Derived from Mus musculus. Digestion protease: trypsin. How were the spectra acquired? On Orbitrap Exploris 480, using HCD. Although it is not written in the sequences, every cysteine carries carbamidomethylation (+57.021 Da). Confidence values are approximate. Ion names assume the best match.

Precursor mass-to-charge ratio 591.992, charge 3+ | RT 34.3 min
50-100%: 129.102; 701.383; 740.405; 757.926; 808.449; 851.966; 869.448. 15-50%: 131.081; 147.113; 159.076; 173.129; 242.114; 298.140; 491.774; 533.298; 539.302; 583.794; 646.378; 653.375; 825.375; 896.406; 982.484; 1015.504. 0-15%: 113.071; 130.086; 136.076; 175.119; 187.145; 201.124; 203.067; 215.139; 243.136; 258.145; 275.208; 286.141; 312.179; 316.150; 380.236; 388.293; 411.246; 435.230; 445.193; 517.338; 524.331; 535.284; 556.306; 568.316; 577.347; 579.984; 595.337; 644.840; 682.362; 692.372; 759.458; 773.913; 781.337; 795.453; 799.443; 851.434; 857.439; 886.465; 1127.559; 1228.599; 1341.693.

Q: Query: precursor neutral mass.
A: It comes to 1772.954 Da, via (m/z − 1.00728) × 3.

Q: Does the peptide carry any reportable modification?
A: No, there is none to report.

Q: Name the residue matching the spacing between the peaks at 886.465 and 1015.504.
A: The interval measures 129.039 and matches glutamate (E), residue mass 129.043.

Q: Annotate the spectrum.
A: 129.102 [y1-H2O+] | 130.086 [y1-NH3+] | 131.081 [a2+] | 147.113 [y1+] | 159.076 [b2+] | 187.145 [TL-CO internal] | 215.139 [TL internal] | 242.114 [b3-H2O+] | 243.136 [EL internal] | 275.208 [y2+] | 380.236 [y6++] | 388.293 [y3+] | 517.338 [y4+] | 539.302 [y13+++] | 568.316 [y14+++] | 644.840 [y10++] | 646.378 [y5+] | 692.372 [y11-H2O++] | 701.383 [y11++] | 757.926 [y12++] | 759.458 [y6+] | 799.443 [y13-H2O++] | 808.449 [y13++] | 851.966 [y14++] | 886.465 [b8+] | 1015.504 [b9+]

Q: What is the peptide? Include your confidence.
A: ASTLLRDEELEEIKK (99%)
Further peaks fit a co-eluting peptide: DSLESELVHR (2+, m/z 592.80): 175.119 [y1+] | 203.067 [b2+] | 312.179 [y2+] | 316.150 [b3+] | 411.246 [y3+] | 445.193 [b4+] | 524.331 [y4+] | 653.375 [y5+] | 740.405 [y6+] | 869.448 [y7+]